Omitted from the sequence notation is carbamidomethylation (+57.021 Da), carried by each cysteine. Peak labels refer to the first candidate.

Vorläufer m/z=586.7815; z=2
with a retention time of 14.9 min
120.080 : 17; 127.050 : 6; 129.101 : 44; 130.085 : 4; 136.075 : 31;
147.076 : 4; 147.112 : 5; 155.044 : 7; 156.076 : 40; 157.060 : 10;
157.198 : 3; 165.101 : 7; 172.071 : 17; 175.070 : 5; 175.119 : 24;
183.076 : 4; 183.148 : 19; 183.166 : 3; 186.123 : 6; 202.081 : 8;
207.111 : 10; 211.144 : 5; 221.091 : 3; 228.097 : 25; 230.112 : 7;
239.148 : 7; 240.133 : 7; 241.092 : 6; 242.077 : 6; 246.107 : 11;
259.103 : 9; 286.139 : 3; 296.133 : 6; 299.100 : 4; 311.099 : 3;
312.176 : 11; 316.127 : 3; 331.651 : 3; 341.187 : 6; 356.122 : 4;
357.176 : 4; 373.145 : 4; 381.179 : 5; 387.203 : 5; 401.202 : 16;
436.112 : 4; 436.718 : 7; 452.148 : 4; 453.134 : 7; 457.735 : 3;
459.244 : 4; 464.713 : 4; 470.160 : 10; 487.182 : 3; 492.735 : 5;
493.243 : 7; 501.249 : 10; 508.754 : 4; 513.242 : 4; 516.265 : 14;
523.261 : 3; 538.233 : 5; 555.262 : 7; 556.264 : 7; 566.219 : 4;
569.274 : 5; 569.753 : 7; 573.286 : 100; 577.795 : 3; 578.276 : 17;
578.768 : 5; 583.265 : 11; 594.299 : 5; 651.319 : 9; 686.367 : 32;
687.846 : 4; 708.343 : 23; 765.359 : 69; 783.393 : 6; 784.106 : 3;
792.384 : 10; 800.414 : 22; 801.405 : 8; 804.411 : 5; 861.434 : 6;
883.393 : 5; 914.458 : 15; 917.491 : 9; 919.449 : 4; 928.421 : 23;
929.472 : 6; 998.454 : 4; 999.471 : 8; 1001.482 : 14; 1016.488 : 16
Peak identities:
y1 175.12
y2 312.18
y3 459.24
y4 516.27
y5 573.29
y6 686.37
y7 800.41
y8 914.46
y8 2+ 457.74
y9 1001.48
y9 2+ 501.25
b2 172.07
b3 259.10
b4 373.15
b5 487.18
b10 998.45
y5-NH3 556.26
y7-NH3 783.39
y9-NH3 2+ 492.74
b2-NH3 155.04
b3-H2O 241.09
b3-NH3 242.08
b4-NH3 356.12
b5-NH3 470.16
precursor-NH3 2+ 578.28
int. NSN 316.13
Imm-F 120.08
Best hit: GNSNNIGGFHR (prob. 0.99)
PTMs: none | Share of listed intensity explained: 37% | Cleavages seen: 9 of 10 | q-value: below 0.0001 | Taxon: Caenorhabditis elegans | Order not shown by the fragments: G1-N2

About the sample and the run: The analysed material came from Caenorhabditis elegans. The sample: material: embryos; treatment: heat stress (26 °C); extract: GFP-Trap immunoprecipitation. Digested with trypsin. Acquired on Orbitrap Exploris 480 with HCD.